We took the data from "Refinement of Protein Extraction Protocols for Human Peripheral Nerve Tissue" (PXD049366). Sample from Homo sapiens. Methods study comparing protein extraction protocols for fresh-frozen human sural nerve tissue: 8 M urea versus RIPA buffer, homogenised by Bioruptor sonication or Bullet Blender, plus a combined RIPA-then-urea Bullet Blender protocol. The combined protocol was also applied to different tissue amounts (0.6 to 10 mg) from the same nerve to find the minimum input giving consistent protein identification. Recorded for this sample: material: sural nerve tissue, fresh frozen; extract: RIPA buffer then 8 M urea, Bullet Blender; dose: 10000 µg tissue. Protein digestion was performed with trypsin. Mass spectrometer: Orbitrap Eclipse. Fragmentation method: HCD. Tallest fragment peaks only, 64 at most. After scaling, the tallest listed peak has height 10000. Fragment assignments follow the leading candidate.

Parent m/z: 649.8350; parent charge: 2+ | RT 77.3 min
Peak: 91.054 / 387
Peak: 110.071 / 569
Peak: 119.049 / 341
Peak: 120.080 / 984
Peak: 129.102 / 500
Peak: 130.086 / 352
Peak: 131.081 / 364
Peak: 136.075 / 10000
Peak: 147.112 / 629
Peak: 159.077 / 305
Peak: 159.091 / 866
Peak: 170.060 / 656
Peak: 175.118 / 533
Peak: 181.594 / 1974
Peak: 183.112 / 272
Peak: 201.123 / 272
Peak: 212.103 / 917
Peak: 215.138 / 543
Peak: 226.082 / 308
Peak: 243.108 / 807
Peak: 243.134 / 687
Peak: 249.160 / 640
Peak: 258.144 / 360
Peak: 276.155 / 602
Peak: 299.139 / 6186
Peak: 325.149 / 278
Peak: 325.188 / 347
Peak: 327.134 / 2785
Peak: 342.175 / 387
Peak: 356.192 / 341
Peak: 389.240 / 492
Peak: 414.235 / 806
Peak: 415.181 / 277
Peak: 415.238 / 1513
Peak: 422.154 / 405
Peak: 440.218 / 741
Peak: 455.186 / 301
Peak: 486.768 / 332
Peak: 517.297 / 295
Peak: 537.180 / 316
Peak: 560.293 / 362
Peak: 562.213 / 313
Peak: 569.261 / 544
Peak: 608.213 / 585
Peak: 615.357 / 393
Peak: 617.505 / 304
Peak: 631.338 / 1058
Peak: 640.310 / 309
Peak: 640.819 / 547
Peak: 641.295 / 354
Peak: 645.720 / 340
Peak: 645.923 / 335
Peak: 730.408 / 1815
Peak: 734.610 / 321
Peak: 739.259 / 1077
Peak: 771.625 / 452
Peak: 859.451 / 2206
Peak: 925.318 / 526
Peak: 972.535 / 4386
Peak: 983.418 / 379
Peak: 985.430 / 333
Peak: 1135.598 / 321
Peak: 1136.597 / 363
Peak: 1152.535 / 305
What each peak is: y1-H2O = 129.102 | y1-NH3 = 130.086 | immonium Y = 136.075 | y1 = 147.112 | int. LE-CO = 215.138 | int. NQ = 243.108 | int. LE = 243.134 | y2-H2O = 258.144 | y2 = 276.155 | a2 = 299.139 | b2 = 327.134 | int. VNQ = 342.175 | int. NQL = 356.192 | y3 = 389.240 | b3 = 440.218 | y8²⁺ = 486.768 | y4 = 517.297 | b4 = 569.261 | y5 = 631.338 | y6 = 730.408 | y7 = 859.451 | y8 = 972.535 | y9 = 1135.598 | y9 isotope = 1136.597
Possible peptides:
* YYLEVNQLEK	0.99
Modified residues: none
Chemical formula: C60H91N13O19
Monoisotopic mass: 1297.6554 Da
Intensity explained: 64%
Precursor neutral mass: 1297.655 Da